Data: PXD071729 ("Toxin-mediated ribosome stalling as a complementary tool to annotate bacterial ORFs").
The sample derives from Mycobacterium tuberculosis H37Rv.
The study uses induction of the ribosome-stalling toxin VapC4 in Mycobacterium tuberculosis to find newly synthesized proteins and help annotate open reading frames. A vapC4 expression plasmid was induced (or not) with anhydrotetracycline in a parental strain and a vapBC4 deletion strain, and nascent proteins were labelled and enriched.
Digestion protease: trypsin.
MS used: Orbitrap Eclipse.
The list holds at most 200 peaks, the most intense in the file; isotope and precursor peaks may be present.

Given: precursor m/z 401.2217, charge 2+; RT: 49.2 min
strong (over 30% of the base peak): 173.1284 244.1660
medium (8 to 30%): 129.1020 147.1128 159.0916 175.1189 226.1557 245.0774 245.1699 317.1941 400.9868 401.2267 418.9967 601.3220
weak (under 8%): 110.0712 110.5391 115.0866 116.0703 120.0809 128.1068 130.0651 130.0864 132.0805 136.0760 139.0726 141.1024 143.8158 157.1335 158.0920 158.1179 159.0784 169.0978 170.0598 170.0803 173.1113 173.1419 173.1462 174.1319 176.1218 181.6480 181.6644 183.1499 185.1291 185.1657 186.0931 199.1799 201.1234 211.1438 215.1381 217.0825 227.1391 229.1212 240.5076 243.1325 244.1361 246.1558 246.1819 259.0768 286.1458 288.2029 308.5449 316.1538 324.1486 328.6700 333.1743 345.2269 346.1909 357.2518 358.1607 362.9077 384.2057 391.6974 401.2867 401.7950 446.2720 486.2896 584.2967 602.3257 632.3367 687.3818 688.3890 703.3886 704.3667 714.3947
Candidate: SLDELPK
Confidence in the match: confident
Formula: C35H60N8O13 | Theoretical neutral mass: 800.4280 Da | Protein: FAD-containing monooxygenase EthA (ethA, P9WNF9) | Position in protein: 442-448 | Protein's organism: Mycobacterium tuberculosis | Stretches of unproven order: none
Matched peaks:
129.1020 y1-H2O
130.0864 y1-NH3
147.1128 y1
173.1284 a2
174.1319 a2 M+1
183.1499 int LP-CO
201.1234 b2
211.1438 int LP
215.1381 int EL-CO
217.0825 int DE-CO
226.1557 y2-H2O
227.1391 y2-NH3
243.1325 int EL
244.1660 y2
245.0774 int DE
245.1699 y2 M+1
316.1538 b3
357.2518 y3
358.1607 int LDE
486.2896 y4
584.2967 y5-NH3
601.3220 y5
602.3257 y5 M+1
714.3947 y6